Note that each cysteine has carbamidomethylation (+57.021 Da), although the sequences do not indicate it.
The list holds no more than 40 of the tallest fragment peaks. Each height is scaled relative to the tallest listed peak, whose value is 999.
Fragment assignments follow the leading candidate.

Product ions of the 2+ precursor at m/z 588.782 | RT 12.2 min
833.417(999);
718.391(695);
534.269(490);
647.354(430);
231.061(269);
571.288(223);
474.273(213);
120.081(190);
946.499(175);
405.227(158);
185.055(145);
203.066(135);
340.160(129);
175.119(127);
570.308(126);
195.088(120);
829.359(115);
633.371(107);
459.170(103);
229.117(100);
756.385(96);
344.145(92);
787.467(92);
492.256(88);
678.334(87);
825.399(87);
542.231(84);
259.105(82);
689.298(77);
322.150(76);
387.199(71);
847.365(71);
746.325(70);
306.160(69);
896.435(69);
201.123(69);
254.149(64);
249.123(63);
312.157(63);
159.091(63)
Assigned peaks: y1 (175.119); int. DL-CO (201.123); a2 (203.066); int. DL (229.117); b2 (231.061); y2 (306.160); b3 (344.145); y3 (405.227); b4 (459.170); y4 (534.269); y5 (647.354); y6 (718.391); y7 (833.417); y8 (946.499)
Best candidate: DDLDAIEVMR, firm, 99%
Chemical formula: C48H81N13O19S | Bonds covered: 8 of 9 | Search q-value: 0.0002 | Precursor neutral mass: 1175.549 Da | Order not shown by the fragments: none

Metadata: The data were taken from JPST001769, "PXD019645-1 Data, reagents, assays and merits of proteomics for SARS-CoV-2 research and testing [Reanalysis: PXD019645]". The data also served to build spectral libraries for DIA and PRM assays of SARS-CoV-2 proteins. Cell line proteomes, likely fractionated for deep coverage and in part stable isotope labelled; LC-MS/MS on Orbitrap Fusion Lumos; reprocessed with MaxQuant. Proteins were cut into peptides with trypsin. The measurements were made on Orbitrap Fusion Lumos.